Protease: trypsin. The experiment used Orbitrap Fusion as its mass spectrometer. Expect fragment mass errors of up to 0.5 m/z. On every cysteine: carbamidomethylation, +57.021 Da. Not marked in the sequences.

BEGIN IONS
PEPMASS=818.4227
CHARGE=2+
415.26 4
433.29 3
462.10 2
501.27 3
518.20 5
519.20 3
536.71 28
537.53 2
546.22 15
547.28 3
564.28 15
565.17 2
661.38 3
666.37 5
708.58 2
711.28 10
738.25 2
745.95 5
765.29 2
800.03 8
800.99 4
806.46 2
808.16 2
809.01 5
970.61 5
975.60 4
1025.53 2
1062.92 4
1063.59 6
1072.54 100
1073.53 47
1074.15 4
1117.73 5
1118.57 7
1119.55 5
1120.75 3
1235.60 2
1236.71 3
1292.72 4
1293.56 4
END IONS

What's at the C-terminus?
Arginine [R].

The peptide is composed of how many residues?
15 amino acid residues.

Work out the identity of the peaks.
1072.54 -> y10, 1073.53 -> y10 M+1, 536.71 -> y10 2+, 546.22 -> b5-H2O, 564.28 -> b5, 711.28 -> y13 2+, 666.37 -> y6, 970.61 -> b9, 1117.73 -> b10, 1293.56 -> y12 M+1, 1292.72 -> y12, 975.60 -> y9, 661.38 -> b6, 501.27 -> y5-H2O, 1235.60 -> y11, 565.17 -> b5 M+1

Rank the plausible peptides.
TLEGYPPLVFAGESR
Assignment confidence: secure

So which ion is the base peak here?
m/z 1072.54: y10, the last 10 residues (PPLVFAGESR), charge 1+.